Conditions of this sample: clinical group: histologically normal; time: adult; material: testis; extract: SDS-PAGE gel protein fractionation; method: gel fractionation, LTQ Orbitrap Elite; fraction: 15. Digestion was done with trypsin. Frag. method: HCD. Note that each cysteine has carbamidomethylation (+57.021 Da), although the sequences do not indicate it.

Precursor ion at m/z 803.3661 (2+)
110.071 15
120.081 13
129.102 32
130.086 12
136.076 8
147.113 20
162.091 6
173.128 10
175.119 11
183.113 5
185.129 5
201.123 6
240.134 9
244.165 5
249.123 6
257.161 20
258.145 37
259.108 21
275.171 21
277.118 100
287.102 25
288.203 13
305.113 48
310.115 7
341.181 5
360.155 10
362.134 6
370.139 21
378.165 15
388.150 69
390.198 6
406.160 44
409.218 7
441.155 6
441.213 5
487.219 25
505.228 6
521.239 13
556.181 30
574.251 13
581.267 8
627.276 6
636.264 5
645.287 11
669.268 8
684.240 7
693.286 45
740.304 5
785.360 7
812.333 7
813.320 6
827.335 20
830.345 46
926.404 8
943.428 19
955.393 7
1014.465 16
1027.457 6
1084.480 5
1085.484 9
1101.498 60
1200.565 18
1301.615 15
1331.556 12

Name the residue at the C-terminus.
Lysine, symbol K.

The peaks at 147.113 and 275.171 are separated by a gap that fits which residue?
Gap 128.058: glutamine (Q), residue mass 128.059.

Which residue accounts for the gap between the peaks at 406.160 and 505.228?
gap=99.068; residue=valine (V); residue mass=99.068

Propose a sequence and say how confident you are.
- [+42.0106]-DFTVSALHGDMDQK (99%)

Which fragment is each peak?
| m/z | ion |
|---|---|
| 110.07 | H immonium |
| 120.08 | F immonium |
| 129.10 | y1-H2O |
| 130.09 | y1-NH3 |
| 147.11 | y1 |
| 173.13 | int(TV-CO) |
| 183.11 | int(TV-H2O) |
| 185.13 | int(AL) |
| 201.12 | int(TV) |
| 249.12 | int(FT) |
| 257.16 | y2-H2O |
| 258.15 | y2-NH3 |
| 275.17 | y2 |
| 277.12 | a2 |
| 287.10 | b2-H2O |
| 305.11 | b2 |
| 310.12 | int(HGD) |
| 378.17 | a3 |
| 388.15 | b3-H2O |
| 390.20 | y3 |
| 406.16 | b3 |
| 409.22 | int(SALH) |
| 441.16 | int(HGDM) |
| 487.22 | b4-H2O |
| 505.23 | b4 |
| 521.24 | y4 |
| 574.25 | b5-H2O |
| 636.26 | y5 |
| 645.29 | b6-H2O |
| 693.29 | y6 |
| 812.33 | y7-H2O |
| 813.32 | y7-NH3 |
| 830.35 | y7 |
| 926.40 | y8-NH3 |
| 943.43 | y8 |
| 1014.47 | y9 |
| 1084.48 | y10-NH3 |
| 1085.48 | b10 |
| 1101.50 | y10 |
| 1200.57 | y11 |
| 1301.62 | y12 |
| 1331.56 | b12 |

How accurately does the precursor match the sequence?
Computed m/z 803.3643, giving +2.2 ppm error.

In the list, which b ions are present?
b2, b3, b4, b10 and b12.

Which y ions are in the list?
y1, y2, y3, y4, y5, y6, y7, y8, y9, y10, y11 and y12.

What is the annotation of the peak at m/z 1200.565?
m/z 1200.565 is y11: the last 11 residues (VSALHGDMDQK), charge 1+.